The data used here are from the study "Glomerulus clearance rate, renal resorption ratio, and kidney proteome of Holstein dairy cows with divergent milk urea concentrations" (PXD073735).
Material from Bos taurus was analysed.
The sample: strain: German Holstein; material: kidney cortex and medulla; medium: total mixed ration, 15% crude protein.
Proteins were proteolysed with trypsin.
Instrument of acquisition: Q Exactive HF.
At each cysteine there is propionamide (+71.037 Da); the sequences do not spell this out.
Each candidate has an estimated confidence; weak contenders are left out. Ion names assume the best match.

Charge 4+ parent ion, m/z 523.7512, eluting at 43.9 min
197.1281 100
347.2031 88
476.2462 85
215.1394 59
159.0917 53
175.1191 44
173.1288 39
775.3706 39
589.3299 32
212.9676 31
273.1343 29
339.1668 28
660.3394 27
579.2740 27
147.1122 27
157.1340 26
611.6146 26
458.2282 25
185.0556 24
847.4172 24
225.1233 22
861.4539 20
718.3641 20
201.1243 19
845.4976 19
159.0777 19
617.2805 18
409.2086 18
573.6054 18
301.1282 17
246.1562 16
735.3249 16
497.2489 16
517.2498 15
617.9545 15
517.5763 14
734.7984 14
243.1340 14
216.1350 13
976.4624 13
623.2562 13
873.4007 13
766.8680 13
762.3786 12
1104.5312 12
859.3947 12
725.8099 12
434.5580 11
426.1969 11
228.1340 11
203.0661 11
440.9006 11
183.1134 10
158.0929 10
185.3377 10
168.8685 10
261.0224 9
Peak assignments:
- 347.2031: y3
- 476.2462: y4
- 215.1394: a2
- 159.0917: immonium W
- 175.1191: y1
- 775.3706: y13^2+
- 589.3299: y5
- 273.1343: internal NW-CO
- 339.1668: b3-H2O
- 660.3394: y11^2+
- 579.2740: y14^3+
- 185.0556: internal DS-H2O
- 847.4172: y7
- 225.1233: b2-H2O
- 718.3641: y6
- 301.1282: internal NW
- 246.1562: y2
- 517.2498: y13^3+
- 243.1340: b2
- 216.1350: internal SK
- 976.4624: y8
- 873.4007: b14^2+
- 859.3947: y14-H2O^2+
- 228.1340: internal LN
- 203.0661: internal DS
- 158.0929: y1-NH3
Candidate sequences:
#1 ELNWDDSKKEEELETAR, 99%
Chemical formula: C88H138N24O35
Calculated monoisotopic mass: 2090.9756 Da
Cleavages seen: 12 of 16
From protein: Glycerol-3-phosphate dehydrogenase, mitochondrial (GPD2, A6QLU1)
Location: 580-596